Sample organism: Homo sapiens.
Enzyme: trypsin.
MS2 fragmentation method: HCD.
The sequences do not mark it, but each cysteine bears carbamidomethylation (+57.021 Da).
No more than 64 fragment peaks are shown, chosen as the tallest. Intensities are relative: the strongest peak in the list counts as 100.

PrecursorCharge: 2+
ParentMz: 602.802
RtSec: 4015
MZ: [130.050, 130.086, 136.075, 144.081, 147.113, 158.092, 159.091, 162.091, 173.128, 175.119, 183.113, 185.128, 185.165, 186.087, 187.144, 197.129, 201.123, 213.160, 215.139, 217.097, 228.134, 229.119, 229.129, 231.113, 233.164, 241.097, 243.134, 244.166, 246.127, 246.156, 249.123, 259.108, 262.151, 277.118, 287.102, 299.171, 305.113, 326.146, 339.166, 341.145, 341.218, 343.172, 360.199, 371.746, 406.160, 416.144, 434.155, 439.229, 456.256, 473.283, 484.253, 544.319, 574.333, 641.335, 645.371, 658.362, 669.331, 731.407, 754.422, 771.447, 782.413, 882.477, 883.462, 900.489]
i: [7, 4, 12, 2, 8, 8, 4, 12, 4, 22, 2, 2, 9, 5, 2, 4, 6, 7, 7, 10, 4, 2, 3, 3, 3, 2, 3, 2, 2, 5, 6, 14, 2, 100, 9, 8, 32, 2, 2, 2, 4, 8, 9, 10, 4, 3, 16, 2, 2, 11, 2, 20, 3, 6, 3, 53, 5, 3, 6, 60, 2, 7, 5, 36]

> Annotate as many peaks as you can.
a2 = 277.118; y7 = 771.447; y6 = 658.362; y8 = 900.489; b2 = 305.113; y1 = 175.119; y5 = 544.319; b3 = 434.155; y4 = 473.283; b2-H2O = 287.102; y3 = 360.199; int(LNA) = 299.171; y1-NH3 = 158.092; y3-NH3 = 343.172; a1 = 130.050; y8-H2O = 882.477; int(EL-CO) = 215.139; y6-NH3 = 641.335; y7-NH3 = 754.422; y8-NH3 = 883.462; int(NA) = 186.087; y2 = 246.156; int(LN) = 228.134; a3 = 406.160; b3-H2O = 416.144; int(EL) = 243.134; y2-NH3 = 229.129; int(AL) = 185.128; y4-NH3 = 456.256

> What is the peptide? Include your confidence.
(ac)-DFELNALNAR - firm

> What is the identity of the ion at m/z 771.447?
m/z 771.447 = y7; the last 7 residues (LNALNAR), charge 1+.

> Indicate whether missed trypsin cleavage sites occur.
None.

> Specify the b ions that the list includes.
b2 and b3.